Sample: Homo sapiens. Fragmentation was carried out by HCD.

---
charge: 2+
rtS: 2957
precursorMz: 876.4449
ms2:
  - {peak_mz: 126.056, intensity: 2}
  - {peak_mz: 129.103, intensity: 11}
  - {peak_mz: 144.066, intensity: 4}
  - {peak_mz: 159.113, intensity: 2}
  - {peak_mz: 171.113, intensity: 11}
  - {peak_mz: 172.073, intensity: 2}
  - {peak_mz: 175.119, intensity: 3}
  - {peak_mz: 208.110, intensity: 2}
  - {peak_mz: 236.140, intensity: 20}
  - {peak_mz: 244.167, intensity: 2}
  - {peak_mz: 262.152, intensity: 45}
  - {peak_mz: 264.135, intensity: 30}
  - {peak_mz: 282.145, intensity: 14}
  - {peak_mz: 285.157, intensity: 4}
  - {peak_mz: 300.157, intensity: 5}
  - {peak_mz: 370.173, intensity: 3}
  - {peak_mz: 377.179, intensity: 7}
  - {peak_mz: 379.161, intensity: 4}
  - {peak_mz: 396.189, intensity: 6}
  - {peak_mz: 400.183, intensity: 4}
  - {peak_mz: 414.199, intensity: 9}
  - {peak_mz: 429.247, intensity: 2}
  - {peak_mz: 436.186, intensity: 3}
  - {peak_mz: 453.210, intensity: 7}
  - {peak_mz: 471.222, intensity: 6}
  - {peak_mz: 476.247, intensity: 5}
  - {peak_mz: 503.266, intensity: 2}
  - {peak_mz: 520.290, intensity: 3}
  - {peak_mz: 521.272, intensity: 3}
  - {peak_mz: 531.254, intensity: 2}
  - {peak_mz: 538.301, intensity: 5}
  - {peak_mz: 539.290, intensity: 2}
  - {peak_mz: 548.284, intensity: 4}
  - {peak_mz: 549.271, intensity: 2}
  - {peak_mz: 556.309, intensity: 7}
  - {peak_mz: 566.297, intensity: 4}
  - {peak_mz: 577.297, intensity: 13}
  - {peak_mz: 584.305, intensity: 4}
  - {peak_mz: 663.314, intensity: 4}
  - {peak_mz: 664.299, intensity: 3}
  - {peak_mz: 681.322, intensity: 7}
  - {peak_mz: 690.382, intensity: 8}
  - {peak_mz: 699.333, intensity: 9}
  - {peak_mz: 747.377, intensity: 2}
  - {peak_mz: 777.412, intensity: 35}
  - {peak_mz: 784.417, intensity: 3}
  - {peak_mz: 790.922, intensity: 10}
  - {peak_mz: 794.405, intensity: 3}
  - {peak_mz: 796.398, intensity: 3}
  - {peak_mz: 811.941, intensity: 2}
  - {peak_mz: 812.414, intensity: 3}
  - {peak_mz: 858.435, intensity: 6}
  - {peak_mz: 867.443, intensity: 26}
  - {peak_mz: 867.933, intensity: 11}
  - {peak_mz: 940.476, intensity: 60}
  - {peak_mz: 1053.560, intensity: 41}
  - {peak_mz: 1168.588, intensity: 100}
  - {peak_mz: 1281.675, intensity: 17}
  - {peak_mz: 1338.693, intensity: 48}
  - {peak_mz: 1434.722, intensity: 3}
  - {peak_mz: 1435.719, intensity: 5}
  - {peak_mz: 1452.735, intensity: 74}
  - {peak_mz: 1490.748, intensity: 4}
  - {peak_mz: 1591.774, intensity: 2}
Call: (+42.01)-EKNGIDIYSLTVDSR
P(correct): 0.99
Modified residues: acetylation on the N-terminus
Formula: C75H122N20O28
Monoisotopic mass: 1750.8737 Da
Bonds covered: 14 of 14
Protein match: Inter-alpha-trypsin inhibitor heavy chain H4 (ITIH4, Q14624)
Position in protein: 29-43
Precursor neutral mass: 1750.875 Da
Peak annotations: 175.119 y1, 262.152 y2, 377.179 y3, 476.247 y4, 577.297 y5, 690.382 y6, 777.412 y7, 940.476 y8, 1053.560 y9, 1168.588 y10, 1281.675 y11, 1338.693 y12, 1452.735 y13, 790.922 y14++, 300.157 b2, 414.199 b3, 471.222 b4, 584.305 b5, 699.333 b6, 812.414 b7, 1490.748 b13, 1434.722 y13-H2O, 1435.719 y13-NH3, 282.145 b2-H2O, 396.189 b3-H2O, 453.210 b4-H2O, 566.297 b5-H2O, 681.322 b6-H2O, 794.405 b7-H2O, 144.066 a1, 556.309 a5, 784.417 a7, 867.443 precursor-H2O++, 867.933 precursor-NH3++, 171.113 internal-GI, 172.073 internal-NG, 285.157 internal-NGI, 400.183 internal-NGID